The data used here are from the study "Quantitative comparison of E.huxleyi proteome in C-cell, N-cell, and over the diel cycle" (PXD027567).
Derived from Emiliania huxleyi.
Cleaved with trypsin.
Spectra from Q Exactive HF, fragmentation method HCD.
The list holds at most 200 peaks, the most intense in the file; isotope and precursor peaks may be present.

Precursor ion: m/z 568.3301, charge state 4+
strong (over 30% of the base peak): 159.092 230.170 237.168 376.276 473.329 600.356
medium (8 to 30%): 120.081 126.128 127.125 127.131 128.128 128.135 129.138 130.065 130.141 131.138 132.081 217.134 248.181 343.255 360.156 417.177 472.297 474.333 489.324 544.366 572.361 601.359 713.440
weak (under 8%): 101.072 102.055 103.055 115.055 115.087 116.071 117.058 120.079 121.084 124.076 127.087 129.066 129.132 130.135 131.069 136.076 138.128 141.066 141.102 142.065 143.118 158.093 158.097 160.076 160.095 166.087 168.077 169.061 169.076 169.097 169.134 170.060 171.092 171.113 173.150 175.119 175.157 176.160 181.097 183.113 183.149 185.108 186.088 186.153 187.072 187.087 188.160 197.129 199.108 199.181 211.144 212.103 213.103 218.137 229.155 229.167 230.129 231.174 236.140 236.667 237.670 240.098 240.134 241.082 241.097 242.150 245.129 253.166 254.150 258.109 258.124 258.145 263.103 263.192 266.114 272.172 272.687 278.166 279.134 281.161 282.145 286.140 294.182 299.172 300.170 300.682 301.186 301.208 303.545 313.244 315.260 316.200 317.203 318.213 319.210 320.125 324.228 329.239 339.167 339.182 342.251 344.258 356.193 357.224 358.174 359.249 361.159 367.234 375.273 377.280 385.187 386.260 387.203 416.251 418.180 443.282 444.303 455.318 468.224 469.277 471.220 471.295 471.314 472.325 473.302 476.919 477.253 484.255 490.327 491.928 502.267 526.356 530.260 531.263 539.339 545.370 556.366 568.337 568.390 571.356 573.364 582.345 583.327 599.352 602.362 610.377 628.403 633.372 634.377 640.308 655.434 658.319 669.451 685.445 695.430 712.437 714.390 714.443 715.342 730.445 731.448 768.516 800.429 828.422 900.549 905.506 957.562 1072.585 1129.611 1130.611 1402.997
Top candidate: (tmt)-IEQLPFDGIQGLWAPK(tmt)
Confidence: high, 99%
Other candidates: none close
Intensity explained: 80%; Bonds covered: 12 of 15; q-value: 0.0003; Species: Emiliania huxleyi; Neutral mass: 2269.291 Da
Marked peaks: 376.28 y1, 473.33 y2, 237.17 y2^2, 544.37 y3, 272.69 y3^2, 730.45 y4, 900.55 y6, 571.36 y8^2, 343.26 b1, 472.30 b2, 600.36 b3, 713.44 b4, 957.56 b6, 1072.59 b7, 1129.61 b8, 359.25 y1-NH3, 455.32 y2-H2O, 526.36 y3-H2O, 712.44 y4-H2O, 582.35 b3-H2O, 583.33 b3-NH3, 695.43 b4-H2O, 315.26 a1, 444.30 a2, 572.36 a3, 685.45 a4, 141.10 int. AP-CO, 143.12 int. GI-CO, 158.09 int. QG-CO, 169.10 int. AP, 171.11 int. GI, 183.15 int. LP-CO, 186.09 int. QG, 211.14 int. LP, 217.13 int. PF-CO, 230.13 int. WA-CO, 240.10 int. EQ-H2O, 242.15 int. QL, 245.13 int. PF, 258.11 int. EQ, 258.12 int. WA, 263.10 int. FD, 286.14 int. DGI, 299.17 int. GIQ, 300.17 int. LW, 320.13 int. FDG, 356.19 int. GIQG, 360.16 int. PFD, 417.18 int. PFDG, 530.26 int. PFDGI, 658.32 int. PFDGIQ, 101.07 Q immonium, 102.06 E immonium, 120.08 F immonium, 159.09 W immonium, 230.17 tag ion, 126.13 reporter ion, 127.13 reporter ion, 127.13 reporter ion, 128.13 reporter ion, 128.14 reporter ion, 129.13 reporter ion, 129.14 reporter ion, 130.14 reporter ion, 130.14 reporter ion, 131.14 reporter ion, 121.08 F immonium iso1, 160.10 W immonium iso1, 218.14 int. PF-CO iso1, 231.17 tag ion iso1, 237.67 y2^2 iso1, 344.26 b1 iso1, 361.16 int. PFD iso1, 377.28 y1 iso1, 418.18 int. PFDG iso1, 473.30 b2 iso1, 474.33 y2 iso1, 531.26 int. PFDGI iso1, 545.37 y3 iso1, 573.36 a3 iso1, 601.36 b3 iso1, 602.36 b3 iso2, 714.44 b4 iso1, 731.45 y4 iso1, 1130.61 b8 iso1